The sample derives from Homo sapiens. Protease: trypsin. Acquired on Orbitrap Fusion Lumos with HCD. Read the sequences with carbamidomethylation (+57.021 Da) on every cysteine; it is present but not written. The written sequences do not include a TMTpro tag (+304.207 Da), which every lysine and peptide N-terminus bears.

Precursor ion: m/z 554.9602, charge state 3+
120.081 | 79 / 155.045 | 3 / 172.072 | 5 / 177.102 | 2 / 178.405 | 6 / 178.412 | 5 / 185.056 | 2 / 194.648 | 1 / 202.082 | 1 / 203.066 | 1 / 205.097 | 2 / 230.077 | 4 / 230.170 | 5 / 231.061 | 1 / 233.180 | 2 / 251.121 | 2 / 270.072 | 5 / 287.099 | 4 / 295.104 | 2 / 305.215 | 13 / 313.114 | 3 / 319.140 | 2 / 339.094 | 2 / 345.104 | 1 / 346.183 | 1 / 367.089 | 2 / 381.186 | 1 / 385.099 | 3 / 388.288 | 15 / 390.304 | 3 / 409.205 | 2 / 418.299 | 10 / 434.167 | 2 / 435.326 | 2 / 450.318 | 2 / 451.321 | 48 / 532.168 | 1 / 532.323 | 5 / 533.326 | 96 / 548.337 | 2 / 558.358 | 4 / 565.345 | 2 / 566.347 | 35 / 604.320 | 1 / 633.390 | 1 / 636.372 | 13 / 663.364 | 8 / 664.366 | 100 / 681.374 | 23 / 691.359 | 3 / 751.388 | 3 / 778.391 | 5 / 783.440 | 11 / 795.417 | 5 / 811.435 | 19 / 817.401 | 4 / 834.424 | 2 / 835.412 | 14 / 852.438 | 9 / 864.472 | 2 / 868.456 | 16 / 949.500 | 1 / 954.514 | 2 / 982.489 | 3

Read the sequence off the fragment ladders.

Converting the precursor at m/z 554.9602 (3+) to neutral mass gives 1661.859 Da.

From the C-terminus, the y series, with water plus one proton (19.018) as its origin:
y1 451.321: +432.303 = K(+304.21)
y2 566.347: +115.026 = D
y3 681.374: +115.027 = D
y4 795.417: +114.043 = N
y5 852.438: +57.021 = G
Going from the last y ion to the whole peptide (MH+): 810.43 = a gap that this step does not resolve

b series, N-terminal residue first, counted from a proton (1.007):
b1 418.299: +417.292 = L/I with the terminal +304.21
b2 533.326: +115.027 = D
b3 664.366: +131.040 = M
b4 811.435: +147.069 = F
b5 868.456: +57.021 = G

The matching peptide is LDMFGNDDK; 1661.858 Da is its calculated mass. Note that the steps do not separate L from I.

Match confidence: 0.99
Identified fragments: 120.081 imm(F) | 172.072 internal GN | 177.102 internal FG-28 | 202.082 internal ND-28 | 203.066 internal DD-28 | 205.097 internal FG | 230.077 internal ND | 231.061 internal DD | 287.099 internal GND | 305.215 intact tag | 319.140 internal FGN | 345.104 internal NDD | 390.304 a1 | 418.299 b1 | 434.167 internal FGND | 451.321 y1 | 533.326 b2 | 548.337 y2-18 | 566.347 y2 | 636.372 a3 | 663.364 y3-18 | 664.366 b3 | 681.374 y3 | 778.391 y4-17 | 783.440 a4 | 795.417 y4 | 811.435 b4 | 834.424 y5-18 | 835.412 y5-17 | 852.438 y5 | 868.456 b5